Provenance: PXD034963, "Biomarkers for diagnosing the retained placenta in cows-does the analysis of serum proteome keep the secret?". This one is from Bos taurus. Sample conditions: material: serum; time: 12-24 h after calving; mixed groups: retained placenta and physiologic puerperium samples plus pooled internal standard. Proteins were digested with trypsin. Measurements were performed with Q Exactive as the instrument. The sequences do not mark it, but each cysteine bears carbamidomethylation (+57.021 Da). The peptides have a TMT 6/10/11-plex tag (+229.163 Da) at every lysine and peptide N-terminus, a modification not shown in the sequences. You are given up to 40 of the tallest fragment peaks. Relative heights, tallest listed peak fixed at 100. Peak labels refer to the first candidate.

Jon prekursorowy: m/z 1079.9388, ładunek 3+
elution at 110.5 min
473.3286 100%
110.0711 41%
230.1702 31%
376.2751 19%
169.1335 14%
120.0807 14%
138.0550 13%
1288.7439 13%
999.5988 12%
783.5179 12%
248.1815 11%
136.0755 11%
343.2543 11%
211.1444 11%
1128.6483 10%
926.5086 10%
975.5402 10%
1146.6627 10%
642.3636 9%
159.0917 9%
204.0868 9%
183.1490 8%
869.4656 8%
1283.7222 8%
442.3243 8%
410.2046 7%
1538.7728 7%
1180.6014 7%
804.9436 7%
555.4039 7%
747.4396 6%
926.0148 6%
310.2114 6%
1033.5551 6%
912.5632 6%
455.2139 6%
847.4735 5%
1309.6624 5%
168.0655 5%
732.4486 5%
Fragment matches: 110.0711 [imm H], 120.0807 [imm F], 136.0755 [imm Y], 183.1490 [int(PL-CO)], 211.1444 [int(PL)], 230.1702 [intact tag], 310.2114 [int(LVP)], 343.2543 [b1], 376.2751 [y1], 442.3243 [b2], 455.2139 [int(PLN[Deamidated]E)], 473.3286 [y2], 555.4039 [b3], 642.3636 [b9^2], 747.4396 [b11^2], 783.5179 [b5], 804.9436 [b12^2], 869.4656 [b13^2], 912.5632 [b6], 926.0148 [b14^2], 926.5086 [b14^2 isotope], 975.5402 [b15^2], 999.5988 [b7], 1128.6483 [b8-H2O], 1146.6627 [b8], 1283.7222 [b9], 1288.7439 [y9]
Peptide call: IVLLDESFHPLN[Deamidated]ELVPLVYVEDPK, very high
Mods: deamidation on N12
Theoretical neutral mass: 3236.7990 Da
Precursor mass error: -1.4 ppm
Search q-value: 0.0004
Source protein: Alpha-2-macroglobulin (A2M, Q7SIH1)
Residues: 148-171
Protein's organism: Bos taurus
Precursor neutral mass: 3236.795 Da